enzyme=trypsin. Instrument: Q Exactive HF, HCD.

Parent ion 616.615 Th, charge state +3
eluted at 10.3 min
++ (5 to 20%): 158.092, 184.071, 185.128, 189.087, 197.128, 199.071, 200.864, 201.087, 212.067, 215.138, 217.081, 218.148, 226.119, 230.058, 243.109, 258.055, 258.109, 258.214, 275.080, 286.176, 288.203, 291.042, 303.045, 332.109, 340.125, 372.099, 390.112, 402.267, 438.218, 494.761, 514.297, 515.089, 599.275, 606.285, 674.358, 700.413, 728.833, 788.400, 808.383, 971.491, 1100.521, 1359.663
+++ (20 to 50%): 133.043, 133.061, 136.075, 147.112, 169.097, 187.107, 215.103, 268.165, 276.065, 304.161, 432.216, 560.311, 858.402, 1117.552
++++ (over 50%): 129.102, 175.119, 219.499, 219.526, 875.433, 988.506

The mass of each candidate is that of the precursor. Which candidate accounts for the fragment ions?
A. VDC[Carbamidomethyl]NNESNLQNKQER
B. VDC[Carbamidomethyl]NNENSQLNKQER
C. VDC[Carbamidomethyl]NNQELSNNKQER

Best fit: C

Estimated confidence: 99%
Labelled peaks:
| m/z | ion |
|---|---|
| 133.043 | imm. C(cam) |
| 158.092 | y1-NH3 |
| 175.119 | y1 |
| 187.107 | a2 |
| 215.103 | b2 |
| 304.161 | y2 |
| 432.216 | y3 |
| 438.218 | y7(2+) |
| 494.761 | y8(2+) |
| 560.311 | y4 |
| 674.358 | y5 |
| 728.833 | y12-NH3(2+) |
| 788.400 | y6 |
| 858.402 | y7-NH3 |
| 875.433 | y7 |
| 971.491 | y8-NH3 |
| 988.506 | y8 |
| 1100.521 | y9-NH3 |
| 1117.552 | y9 |
| 1359.663 | y11 |